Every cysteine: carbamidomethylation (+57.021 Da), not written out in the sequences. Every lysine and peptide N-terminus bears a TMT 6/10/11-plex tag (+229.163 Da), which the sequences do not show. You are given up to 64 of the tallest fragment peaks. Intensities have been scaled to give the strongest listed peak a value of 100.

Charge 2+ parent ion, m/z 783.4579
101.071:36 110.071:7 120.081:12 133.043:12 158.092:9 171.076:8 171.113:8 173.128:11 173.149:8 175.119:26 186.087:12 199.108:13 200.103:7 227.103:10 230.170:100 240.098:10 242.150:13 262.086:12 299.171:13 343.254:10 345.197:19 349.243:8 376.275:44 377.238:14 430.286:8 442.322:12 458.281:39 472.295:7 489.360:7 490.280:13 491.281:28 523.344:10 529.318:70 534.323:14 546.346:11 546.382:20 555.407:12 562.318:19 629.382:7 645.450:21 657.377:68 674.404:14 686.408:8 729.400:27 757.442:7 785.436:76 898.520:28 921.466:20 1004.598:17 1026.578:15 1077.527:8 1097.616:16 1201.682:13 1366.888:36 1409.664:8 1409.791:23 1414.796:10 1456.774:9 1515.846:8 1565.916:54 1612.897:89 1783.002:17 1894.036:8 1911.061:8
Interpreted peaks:
  376.275 y1 +K
  489.360 y2 +I
  546.382 y3 +G
  645.450 y4 +V
  1004.598 y7 +PFD
  377.238 b1 +F
  491.281 b2 +N
  562.318 b3 +A
  921.466 b6 +PFD
  529.318 y8-H2O^2+
  349.243 a1
  534.323 a3
  1565.916 p
  120.081 imm(F)
  230.170 tag ion
Peptide: FNAPFDVGIK
Probability correct: 99%
Formula: C69[13C]8H118N14[15N]2O18
Precursor mass error: -0.4 ppm
Share of listed intensity explained: 34%
Bonds covered: 7 of 9
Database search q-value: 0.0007
From protein: Appetite-regulating hormone (GHRL, Q9UBU3)
Residues: 76-85
Organism: Homo sapiens

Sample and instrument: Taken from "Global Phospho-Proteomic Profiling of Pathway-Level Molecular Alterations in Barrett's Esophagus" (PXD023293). organism=Homo sapiens. Sample details: material: esophageal biopsy; multiplexed: Barrett's esophagus, paired adjacent normal and non-Barrett's control biopsies. The protein sample was treated with trypsin for digestion. For these measurements the instrument was Q Exactive HF-X. Fragment m/z values are singly charged equivalents where a charge could be assigned, and as recorded otherwise.